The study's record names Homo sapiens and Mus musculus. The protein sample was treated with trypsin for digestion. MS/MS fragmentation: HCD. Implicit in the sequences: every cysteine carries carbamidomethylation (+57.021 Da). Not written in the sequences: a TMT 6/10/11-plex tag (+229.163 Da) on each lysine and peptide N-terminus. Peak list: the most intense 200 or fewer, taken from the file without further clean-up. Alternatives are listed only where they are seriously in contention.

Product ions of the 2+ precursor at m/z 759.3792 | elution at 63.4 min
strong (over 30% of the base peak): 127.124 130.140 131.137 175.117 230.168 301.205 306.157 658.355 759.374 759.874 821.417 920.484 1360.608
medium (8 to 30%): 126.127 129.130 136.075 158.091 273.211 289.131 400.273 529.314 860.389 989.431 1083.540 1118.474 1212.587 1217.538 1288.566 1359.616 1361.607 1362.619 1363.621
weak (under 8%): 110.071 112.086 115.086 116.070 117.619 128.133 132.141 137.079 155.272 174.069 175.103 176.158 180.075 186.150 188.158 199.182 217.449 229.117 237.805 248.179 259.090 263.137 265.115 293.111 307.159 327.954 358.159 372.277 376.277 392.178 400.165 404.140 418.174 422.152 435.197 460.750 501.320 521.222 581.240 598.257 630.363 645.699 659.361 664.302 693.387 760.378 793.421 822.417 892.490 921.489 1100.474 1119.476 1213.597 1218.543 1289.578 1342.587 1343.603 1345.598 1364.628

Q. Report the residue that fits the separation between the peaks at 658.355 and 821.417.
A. Observed difference: 163.062. Matching residue: tyrosine (Y). Residue mass: 163.063.

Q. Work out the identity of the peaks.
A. y1 +R = 175.117, y2 +M = 306.157, y3 +E = 435.197, y4 +Y = 598.257, y6 +YV = 860.389, y7 +E = 989.431, y8 +E = 1118.474, y9 +V = 1217.538, b1 +A = 301.205, b2 +V = 400.273, b3 +E = 529.314, b4 +E = 658.355, b5 +Y = 821.417, b6 +V = 920.484, b7 +Y = 1083.540, b8 +E = 1212.587, y1-NH3 = 158.091, y2-NH3 = 289.131, y3-NH3 = 418.174, y4-NH3 = 581.240, a1 = 273.211, a2 = 372.277, a3 = 501.320, a4 = 630.363, a5 = 793.421, a6 = 892.490, precursor^2 = 759.374, int VE = 229.117, int EE = 259.090, int YV = 263.137, int EY-CO = 265.115, int EY = 293.111, int VEE = 358.159, int EYV = 392.178, int EEY-H2O = 404.140, int EEY = 422.152, int VEEY = 521.222, R-NH3 immonium = 112.086, Y immonium = 136.075, whole tag = 230.168, reporter = 126.127, reporter = 127.124, reporter = 128.133, reporter = 129.130, reporter = 130.140, reporter = 131.137, reporter 13C = 132.141, Y immonium 13C = 137.079, y2 13C = 307.159, b4 13C = 659.361, precursor^2 13C = 759.874, precursor^2 13C2 = 760.378, b5 13C = 822.417, b6 13C = 921.489, y8 13C = 1119.476, b8 13C = 1213.597, y9 13C = 1218.543

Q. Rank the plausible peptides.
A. AVEEYVYEMR
Confidence: very high, 99%

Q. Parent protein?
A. Heat shock 70 kDa protein 4 (HSPA4, P34932, Homo sapiens), residues 620 to 629 (shared; other genes: 1).

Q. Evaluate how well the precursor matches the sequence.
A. A theoretical m/z of 759.3790 puts the error at +0.2 ppm.